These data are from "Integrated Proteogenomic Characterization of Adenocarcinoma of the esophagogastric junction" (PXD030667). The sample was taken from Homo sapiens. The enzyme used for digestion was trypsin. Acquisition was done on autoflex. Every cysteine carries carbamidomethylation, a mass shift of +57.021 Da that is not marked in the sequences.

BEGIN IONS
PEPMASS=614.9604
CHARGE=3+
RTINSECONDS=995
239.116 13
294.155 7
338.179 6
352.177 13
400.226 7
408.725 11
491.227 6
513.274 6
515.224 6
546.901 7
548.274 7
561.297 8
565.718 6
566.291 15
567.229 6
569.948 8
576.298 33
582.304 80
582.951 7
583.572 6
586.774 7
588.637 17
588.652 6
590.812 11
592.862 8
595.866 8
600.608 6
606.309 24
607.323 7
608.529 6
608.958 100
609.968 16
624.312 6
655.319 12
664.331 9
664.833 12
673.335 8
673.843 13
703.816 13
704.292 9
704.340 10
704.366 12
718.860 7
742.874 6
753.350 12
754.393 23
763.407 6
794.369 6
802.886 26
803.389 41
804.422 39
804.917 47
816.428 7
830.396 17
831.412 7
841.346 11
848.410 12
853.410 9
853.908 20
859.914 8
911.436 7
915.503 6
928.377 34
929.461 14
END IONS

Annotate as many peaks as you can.
y3 400.23
y4 567.23
y5 704.29
y6 841.35
y7 928.38
y11(2+) 703.82
y12(2+) 753.35
y13(2+) 802.89
y14(2+) 853.41
b2 239.12
b3 338.18
b5 566.29
b6(2+) 352.18
b7 816.43
b7(2+) 408.73
b8 915.50
y5-98 606.31
y7-98 830.40
y8-98 929.46
y12-98(2+) 704.37
y13-17(2+) 794.37
y14-98(2+) 804.42
b5-18 548.27
b10-18(2+) 561.30
b12-98(2+) 673.34
prec-98(3+) 582.30
prec-18(3+) 608.96
b12-98(2+) 13C 673.84
y13(2+) 13C 803.39
y14-98(2+) 13C 804.92

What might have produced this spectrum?
HTVVEHLVSHHS[Phospho]PQR, 0.99

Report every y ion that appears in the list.
y3, y4, y5, y6, y7, y11, y12, y13 and y14.

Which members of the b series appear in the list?
b2, b3, b5, b6, b7 and b8.

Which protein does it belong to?
Zinc finger protein 362 (ZNF362, Q5T0B9), residues 393 to 407.